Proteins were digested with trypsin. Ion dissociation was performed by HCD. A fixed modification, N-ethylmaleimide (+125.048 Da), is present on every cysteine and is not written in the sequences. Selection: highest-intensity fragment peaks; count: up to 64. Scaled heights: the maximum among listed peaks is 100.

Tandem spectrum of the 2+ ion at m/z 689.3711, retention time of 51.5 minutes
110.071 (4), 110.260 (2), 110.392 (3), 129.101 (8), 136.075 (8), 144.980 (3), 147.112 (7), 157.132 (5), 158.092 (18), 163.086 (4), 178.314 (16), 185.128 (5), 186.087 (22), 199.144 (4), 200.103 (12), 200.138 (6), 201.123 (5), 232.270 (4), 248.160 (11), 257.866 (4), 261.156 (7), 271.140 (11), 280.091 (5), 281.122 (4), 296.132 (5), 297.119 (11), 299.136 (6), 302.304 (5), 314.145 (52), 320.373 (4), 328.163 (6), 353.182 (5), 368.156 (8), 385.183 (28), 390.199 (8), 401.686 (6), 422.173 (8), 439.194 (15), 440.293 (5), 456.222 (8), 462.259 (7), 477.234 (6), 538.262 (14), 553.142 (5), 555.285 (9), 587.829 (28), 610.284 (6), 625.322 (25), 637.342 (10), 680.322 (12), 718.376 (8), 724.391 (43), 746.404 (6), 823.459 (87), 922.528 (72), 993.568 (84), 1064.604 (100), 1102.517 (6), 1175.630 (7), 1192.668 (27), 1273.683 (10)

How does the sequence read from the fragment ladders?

The neutral mass of the precursor (m/z 689.3711, 2+) is 1376.728 Da.

y series, reading in from the C-terminus, initial value water plus a proton (19.018):
y1 147.112: +128.094 = K
y2 248.160: +101.048 = T
y4 462.259: +214.099 = maybe D + V; order not shown
y5 625.322: +163.063 = Y
y6 724.391: +99.069 = V
y7 823.459: +99.068 = V
y8 922.528: +99.069 = V
y9 993.568: +71.040 = A
y10 1064.604: +71.036 = A
y11 1192.668: +128.064 = Q
Gap between the last y ion and the whole peptide (MH+): 185.07 = maybe A + N, or G + Q; order not shown

Reading the b ions from the N-terminus, with a proton (1.007) as the start:
b2 186.087: +185.080 = maybe A + N, or G + Q; order not shown
b3 314.145: +128.058 = Q
b4 385.183: +71.038 = A
b5 456.222: +71.039 = A
b6 555.285: +99.063 = V

So far the sequence reads [gap 185.080]QAAVVVY[gap 214.099]TK, with masses in place of the unread parts.

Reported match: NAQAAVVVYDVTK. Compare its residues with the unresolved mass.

The gap of 185.080 is NA, calculated 185.080.
The gap of 214.099 is DV, calculated 214.095.
The peptide's calculated mass is 1376.730 Da.

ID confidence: very strong
Ions assigned: 147.112 [y1], 248.160 [y2], 462.259 [y4], 625.322 [y5], 724.391 [y6], 823.459 [y7], 922.528 [y8], 993.568 [y9], 1064.604 [y10], 1192.668 [y11], 186.087 [b2], 314.145 [b3], 385.183 [b4], 456.222 [b5], 555.285 [b6], 129.101 [y1-H2O], 1175.630 [y11-NH3], 587.829 [y11-H2O²⁺], 296.132 [b3-H2O], 297.119 [b3-NH3], 368.156 [b4-NH3], 439.194 [b5-NH3], 538.262 [b6-NH3], 637.342 [b7-NH3], 158.092 [a2], 199.144 [internal-VV], 200.103 [internal-AQ], 201.123 [internal-VT], 271.140 [internal-AQA], 477.234 [internal-VVYD], 136.075 [imm Y]